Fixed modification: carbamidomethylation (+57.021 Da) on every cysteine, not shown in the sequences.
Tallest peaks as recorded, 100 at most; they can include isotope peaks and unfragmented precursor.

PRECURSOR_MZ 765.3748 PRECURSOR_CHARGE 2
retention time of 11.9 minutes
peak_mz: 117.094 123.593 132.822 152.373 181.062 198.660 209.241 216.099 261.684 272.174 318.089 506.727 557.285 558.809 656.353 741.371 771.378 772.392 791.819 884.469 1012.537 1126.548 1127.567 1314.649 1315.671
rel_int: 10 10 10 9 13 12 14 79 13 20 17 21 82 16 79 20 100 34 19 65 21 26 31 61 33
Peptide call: SQSTNQLDVGNNPR
Confidence in the match: 0.99
Modified residues: none
Molecular formula: C60H100N22O25
Mass error: +7.9 ppm
Matched intensity: 65%
Source protein: Activin receptor type-1 (ACVR1, Q04771)
Observed mass: 1528.735 Da
Order not shown by the fragments: S1-Q2, S3-N5, G10-N12, P13-R14
Marked peaks: b2 (216.099) | y2 (272.174) | y5 (557.285) | y6 (656.353) | b7-H2O (741.371) | y7 (771.378) | y8 (884.469) | y9 (1012.537) | y12 (1314.649)

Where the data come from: Biological source: Homo sapiens. MS/MS fragmentation: HCD.